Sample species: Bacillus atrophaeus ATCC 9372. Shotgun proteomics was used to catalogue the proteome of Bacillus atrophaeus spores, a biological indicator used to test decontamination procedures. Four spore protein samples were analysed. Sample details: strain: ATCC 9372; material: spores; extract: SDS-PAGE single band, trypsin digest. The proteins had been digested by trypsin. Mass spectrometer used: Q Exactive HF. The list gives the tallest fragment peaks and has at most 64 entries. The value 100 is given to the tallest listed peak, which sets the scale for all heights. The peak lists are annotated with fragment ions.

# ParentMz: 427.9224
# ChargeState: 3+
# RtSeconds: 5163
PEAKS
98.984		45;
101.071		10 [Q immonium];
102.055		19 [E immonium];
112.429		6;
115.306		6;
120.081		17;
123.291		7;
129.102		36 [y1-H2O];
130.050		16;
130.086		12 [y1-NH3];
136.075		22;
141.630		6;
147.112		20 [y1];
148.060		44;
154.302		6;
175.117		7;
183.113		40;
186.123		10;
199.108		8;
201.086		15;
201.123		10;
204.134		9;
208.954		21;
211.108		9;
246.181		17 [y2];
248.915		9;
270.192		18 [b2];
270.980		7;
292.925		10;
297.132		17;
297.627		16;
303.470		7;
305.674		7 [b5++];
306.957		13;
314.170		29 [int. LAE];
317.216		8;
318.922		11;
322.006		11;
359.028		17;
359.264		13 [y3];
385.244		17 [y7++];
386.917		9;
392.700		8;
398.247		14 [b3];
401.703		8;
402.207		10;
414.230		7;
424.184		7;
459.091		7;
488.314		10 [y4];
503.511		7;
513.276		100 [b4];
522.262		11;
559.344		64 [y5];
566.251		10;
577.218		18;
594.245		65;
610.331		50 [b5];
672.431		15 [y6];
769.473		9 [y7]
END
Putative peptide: RLQDPLAELVK [0.99]
Molecular formula: C57H100N16O17
Calculated mass: 1280.7452 Da
Precursor error: +0.1 ppm
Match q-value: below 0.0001
From protein: RNA helicase (BATR1942_21115, A0ABM5M4F1)
Measured neutral mass: 1280.745 Da
Order not fixed by the main ion series: R1-L2